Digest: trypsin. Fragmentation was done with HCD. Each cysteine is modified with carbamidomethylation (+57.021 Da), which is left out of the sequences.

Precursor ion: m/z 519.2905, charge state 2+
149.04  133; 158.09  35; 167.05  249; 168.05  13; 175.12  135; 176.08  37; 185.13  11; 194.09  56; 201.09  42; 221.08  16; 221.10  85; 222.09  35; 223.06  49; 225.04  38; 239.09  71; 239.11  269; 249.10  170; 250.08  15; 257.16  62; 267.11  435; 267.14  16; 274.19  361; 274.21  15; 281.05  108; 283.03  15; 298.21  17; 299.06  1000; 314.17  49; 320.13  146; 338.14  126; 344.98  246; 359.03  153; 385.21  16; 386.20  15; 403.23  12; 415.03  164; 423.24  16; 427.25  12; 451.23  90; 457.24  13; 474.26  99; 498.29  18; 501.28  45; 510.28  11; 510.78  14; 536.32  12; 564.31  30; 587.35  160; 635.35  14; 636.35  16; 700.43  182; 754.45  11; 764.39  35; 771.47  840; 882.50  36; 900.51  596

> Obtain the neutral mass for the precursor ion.
1036.566 Da; that is (m/z − 1.00728) times 2.

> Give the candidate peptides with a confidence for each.
HEALIAEVR
Posterior probability: 99%
Competing matches: none

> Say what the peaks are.
771.47 y7, 900.51 y8, 267.11 b2, 274.19 y2, 239.11 a2, 700.43 y6, 249.10 b2-H2O, 587.35 y5, 320.13 b3-H2O, 175.12 y1, 338.14 b3, 474.26 y4, 451.23 b4, 257.16 y2-NH3, 314.17 internal EAL, 201.09 internal EA, 882.50 y8-H2O, 764.39 b7, 158.09 y1-NH3, 564.31 b5, 298.21 internal ALI, 423.24 a4, 386.20 y3-NH3, 635.35 b6, 510.78 precursor-H2O++ isotope, 457.24 y4-NH3, 403.23 y3, 536.32 a5, 427.25 internal EALI, 510.28 precursor-H2O++, 185.13 internal AL